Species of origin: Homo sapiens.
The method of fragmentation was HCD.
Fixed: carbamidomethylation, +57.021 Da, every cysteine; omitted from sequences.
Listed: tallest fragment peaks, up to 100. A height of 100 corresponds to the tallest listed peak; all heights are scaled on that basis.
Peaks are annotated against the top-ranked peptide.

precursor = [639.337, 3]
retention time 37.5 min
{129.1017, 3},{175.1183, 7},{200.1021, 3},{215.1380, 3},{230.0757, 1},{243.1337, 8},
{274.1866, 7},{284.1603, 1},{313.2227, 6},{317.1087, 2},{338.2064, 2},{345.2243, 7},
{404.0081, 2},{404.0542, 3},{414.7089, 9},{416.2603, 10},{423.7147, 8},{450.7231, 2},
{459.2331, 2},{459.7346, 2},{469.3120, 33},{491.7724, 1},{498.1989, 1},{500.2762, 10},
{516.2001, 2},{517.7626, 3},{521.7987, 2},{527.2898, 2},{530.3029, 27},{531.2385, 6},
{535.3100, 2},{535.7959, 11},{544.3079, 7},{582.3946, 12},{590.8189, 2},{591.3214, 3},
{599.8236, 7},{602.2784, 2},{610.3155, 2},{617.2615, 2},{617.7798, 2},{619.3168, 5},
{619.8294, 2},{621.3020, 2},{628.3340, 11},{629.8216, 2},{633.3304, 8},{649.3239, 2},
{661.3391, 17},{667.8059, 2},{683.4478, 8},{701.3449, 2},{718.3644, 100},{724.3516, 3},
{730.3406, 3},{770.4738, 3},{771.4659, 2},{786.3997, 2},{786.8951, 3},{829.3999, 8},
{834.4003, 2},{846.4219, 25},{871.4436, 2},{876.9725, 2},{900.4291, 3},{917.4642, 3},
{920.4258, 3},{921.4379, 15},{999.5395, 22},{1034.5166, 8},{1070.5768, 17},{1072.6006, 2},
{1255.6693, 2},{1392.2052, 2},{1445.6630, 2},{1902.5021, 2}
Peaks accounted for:
mz,ion
175.1183,y1 +R
274.1866,y2 +V
345.2243,y3 +A
416.2603,y4 +A
530.3029,y5 +N
661.3391,y6 +M
718.3644,y7 +G
846.4219,y8 +Q
423.7147,y8^2+
917.4642,y9 +A
459.2331,y9^2+
667.8059,y14^2+
724.3516,y15^2+ +L
313.2227,b3 +KAI
469.3120,b5 +GV
582.3946,b6 +L
683.4478,b7 +T
770.4738,b8 +S
999.5395,b11 +GGD
500.2762,b11^2+
1070.5768,b12 +A
535.7959,b12^2+
599.8236,b13^2+ +Q
1255.6693,b14 +G
628.3340,b14^2+
786.3997,b17^2+ +MNA
871.4436,b19^2+ +AV
701.3449,y7-NH3
829.3999,y8-NH3
900.4291,y9-NH3
450.7231,y9-NH3^2+
590.8189,b13-H2O^2+
633.3304,prec-H2O^3+
200.1021,internal-AQ
215.1380,internal-LT
230.0757,internal-GGD
317.1087,internal-SGGD
459.7346,y9^2+ iso1
786.8951,b17^2+ iso1
Putative peptide: KAIGVLTSGGDAQGMNAAVR 99%
Chemical formula: C79H138N26O27S | Calculated monoisotopic mass: 1914.9945 Da | Backbone bonds with an ion: 14 of 19 | Precursor neutral mass: 1914.989 Da